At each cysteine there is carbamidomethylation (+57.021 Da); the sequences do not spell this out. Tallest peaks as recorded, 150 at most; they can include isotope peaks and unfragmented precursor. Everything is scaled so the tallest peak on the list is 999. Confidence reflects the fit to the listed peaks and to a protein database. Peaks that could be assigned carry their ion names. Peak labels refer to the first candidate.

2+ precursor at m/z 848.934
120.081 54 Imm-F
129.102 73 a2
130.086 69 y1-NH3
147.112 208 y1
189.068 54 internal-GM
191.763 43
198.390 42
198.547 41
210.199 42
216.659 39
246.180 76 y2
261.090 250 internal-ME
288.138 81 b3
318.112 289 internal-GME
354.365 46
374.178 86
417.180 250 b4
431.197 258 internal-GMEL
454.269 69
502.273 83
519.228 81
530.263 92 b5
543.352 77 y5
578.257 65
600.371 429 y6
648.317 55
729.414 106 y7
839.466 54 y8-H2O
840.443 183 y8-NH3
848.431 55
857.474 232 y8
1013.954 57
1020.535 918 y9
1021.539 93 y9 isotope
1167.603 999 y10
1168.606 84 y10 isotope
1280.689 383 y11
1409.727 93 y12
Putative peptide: VGMELFYQEGPSIVK
ID confidence: confident
Chemical formula: C78H121N17O23S; Explained intensity: 87%; Cleavages seen: 10 of 14; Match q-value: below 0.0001; From protein: Orotidine 5'-phosphate decarboxylase (pyrF, P25971); Organism: Bacillus subtilis; Observed mass: 1695.853 Da

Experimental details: The study covers Escherichia coli and Bacillus subtilis subsp. subtilis 6051-HGW. Conditions of this sample: strain: ATCC 6051; material: cells; medium: Bacillus minimal medium with glucose; treatment: glucose-2-13C labeling; dose: 0% 13C2 glucose (natural abundance). The peptides result from digestion with trypsin. These are HCD spectra acquired on Q Exactive Plus.